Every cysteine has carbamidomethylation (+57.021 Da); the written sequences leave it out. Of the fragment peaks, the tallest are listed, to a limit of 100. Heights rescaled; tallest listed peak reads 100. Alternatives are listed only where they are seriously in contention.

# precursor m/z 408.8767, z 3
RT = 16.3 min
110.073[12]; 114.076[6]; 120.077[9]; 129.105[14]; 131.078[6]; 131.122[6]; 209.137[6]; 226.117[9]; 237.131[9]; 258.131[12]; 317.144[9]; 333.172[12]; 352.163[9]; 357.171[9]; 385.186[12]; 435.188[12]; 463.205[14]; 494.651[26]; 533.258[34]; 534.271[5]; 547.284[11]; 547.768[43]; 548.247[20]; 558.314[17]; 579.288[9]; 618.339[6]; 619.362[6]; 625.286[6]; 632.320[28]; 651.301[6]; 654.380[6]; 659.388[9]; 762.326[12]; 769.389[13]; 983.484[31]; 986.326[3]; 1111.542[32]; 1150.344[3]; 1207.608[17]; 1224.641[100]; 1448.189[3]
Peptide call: LQDVHVAEGEK - 99%
Formula: C52H85N15O19; Explained intensity: 45%; Cleavages seen: 7 of 10
Peak annotations:
ion	m/z
imm H	110.073
int. VH-CO	209.137
int. VH	237.131
y5-H2O++	258.131
y3	333.172
int. DVH	352.163
b3	357.171
y7++	385.186
y5	533.258
y10-H2O++	547.284
y10-NH3++	547.768
y6	632.320
y7	769.389
y9	983.484
y10	1111.542

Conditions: The enzyme used for digestion was trypsin.